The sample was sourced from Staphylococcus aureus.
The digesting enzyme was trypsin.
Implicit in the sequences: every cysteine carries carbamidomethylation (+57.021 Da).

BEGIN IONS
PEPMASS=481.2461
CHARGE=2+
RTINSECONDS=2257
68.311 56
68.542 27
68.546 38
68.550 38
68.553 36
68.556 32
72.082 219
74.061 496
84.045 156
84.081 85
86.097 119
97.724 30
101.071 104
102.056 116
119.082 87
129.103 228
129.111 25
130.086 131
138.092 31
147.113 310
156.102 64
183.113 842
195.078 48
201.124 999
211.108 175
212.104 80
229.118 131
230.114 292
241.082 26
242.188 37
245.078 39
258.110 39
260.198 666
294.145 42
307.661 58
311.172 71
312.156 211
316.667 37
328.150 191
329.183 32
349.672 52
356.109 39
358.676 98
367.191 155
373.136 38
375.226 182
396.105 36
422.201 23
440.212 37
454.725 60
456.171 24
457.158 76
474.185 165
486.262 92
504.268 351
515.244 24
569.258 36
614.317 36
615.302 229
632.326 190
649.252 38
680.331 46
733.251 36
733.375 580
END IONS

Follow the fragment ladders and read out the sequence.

Since the precursor at m/z 481.2461 has charge 2+, its neutral mass is 960.478 Da.

For the y series, read from the C-terminus and start from water plus a proton (19.018):
y1 147.113: +128.095 = K
y2 260.198: +113.085 = L/I
y3 375.226: +115.028 = D
y4 504.268: +129.042 = E
y5 632.326: +128.058 = Q
y6 733.375: +101.049 = T
MH+ exceeds the last y ion by 228.11, corresponding to a gap, perhaps D + L/I, or E + V, or M + P

Together the steps give {228.11}TQEDLK, with each open stretch written as its mass. L is written for L/I.

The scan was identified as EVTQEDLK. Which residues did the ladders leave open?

EV weighs 228.111, for the gap of 228.11.
The whole peptide comes to 960.476 Da, against 960.478 measured.

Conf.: 99%
Identified fragments:
147.113	y1+
260.198	y2+
375.226	y3+
504.268	y4+
632.326	y5+
316.667	y5++
733.375	y6+
367.191	y6++
229.118	b2+
129.103	y1-H2O+
130.086	y1-NH3+
242.188	y2-H2O+
486.262	y4-H2O+
614.317	y5-H2O+
615.302	y5-NH3+
307.661	y5-H2O++
358.676	y6-NH3++
211.108	b2-H2O+
312.156	b3-H2O+
440.212	b4-H2O+
569.258	b5-H2O+
102.056	a1+
201.124	a2+
212.104	internal TQ-H2O
230.114	internal TQ
245.078	internal ED
258.110	internal QE
311.172	internal VTQ-H2O
329.183	internal VTQ
373.136	internal QED
474.185	internal TQED
72.082	imm V
74.061	imm T
84.045	imm E-H2O
84.081	imm K-NH3
86.097	imm L/I
101.071	imm Q